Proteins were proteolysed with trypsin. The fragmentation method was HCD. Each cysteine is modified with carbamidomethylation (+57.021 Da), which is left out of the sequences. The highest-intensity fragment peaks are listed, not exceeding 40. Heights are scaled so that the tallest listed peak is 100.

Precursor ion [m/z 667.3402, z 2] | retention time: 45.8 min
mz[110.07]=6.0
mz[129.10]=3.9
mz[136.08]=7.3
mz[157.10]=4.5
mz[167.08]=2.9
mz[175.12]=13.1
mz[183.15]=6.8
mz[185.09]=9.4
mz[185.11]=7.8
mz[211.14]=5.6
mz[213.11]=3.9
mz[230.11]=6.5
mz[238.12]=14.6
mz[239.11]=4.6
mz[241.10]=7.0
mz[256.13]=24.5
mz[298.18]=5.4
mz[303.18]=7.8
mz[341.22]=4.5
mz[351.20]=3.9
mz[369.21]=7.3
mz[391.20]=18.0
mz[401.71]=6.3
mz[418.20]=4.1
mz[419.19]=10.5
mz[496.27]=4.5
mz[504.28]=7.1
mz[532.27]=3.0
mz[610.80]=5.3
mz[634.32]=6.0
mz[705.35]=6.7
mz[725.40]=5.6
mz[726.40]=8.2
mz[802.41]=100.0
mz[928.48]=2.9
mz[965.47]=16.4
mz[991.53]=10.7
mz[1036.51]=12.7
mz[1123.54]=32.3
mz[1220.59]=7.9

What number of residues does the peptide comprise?
A total of 13 residues.

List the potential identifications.
IPSAYPAGLSSDR (near certain)

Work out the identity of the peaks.
136.08 → immonium Y
157.10 → internal PS-CO
167.08 → internal PS-H2O
175.12 → y1
183.15 → a2
185.09 → internal PS
211.14 → b2
238.12 → internal PSA-H2O
256.13 → internal PSA
298.18 → b3
341.22 → a4
351.20 → b4-H2O
369.21 → b4
401.71 → y8²⁺
419.19 → internal PSAY
504.28 → a5
532.27 → b5
610.80 → y12²⁺
634.32 → y6
705.35 → y7
802.41 → y8
965.47 → y9
1036.51 → y10
1123.54 → y11
1220.59 → y12

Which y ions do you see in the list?
y1, y6, y7, y8, y9, y10, y11 and y12.